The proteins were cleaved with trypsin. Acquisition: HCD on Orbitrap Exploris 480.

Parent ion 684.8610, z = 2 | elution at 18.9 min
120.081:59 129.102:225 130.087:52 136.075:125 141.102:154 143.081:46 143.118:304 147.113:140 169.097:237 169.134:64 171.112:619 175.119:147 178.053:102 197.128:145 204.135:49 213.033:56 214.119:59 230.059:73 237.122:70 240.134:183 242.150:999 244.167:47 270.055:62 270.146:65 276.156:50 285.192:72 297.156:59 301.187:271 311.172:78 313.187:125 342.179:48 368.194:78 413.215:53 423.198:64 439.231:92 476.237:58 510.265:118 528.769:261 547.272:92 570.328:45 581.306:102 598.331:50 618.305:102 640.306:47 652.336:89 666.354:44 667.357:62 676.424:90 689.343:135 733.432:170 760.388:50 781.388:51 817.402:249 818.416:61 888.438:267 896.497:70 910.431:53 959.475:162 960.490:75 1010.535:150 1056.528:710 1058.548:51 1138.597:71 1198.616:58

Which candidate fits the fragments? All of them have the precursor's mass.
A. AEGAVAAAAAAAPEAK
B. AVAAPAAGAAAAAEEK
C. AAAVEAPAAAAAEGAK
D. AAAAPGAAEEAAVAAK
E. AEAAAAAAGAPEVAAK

AVAAPAAGAAAAAEEK, labeled B. The matched b and y ions number 1 for A, 16 for B, 6 for C, 7 for D and 1 for E.

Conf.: 99%
Explained peaks:
147.113,y(1)
276.156,y(2)
476.237,y(4)
547.272,y(5)
618.305,y(6)
689.343,y(7)
760.388,y(8)
817.402,y(9)
888.438,y(10)
959.475,y(11)
1056.528,y(12)
528.769,y(12)^2
1198.616,y(14)
171.112,b(2)
242.150,b(3)
313.187,b(4)
129.102,y(1)-H2O
130.087,y(1)-NH3
143.118,a(2)
285.192,a(4)
141.102,int(AP-CO)
143.081,int(AA)
169.097,int(AP)
214.119,int(AAA)
240.134,int(AAP)
297.156,int(PAAG)
311.172,int(AAPA)
368.194,int(PAAGA)
439.231,int(PAAGAA)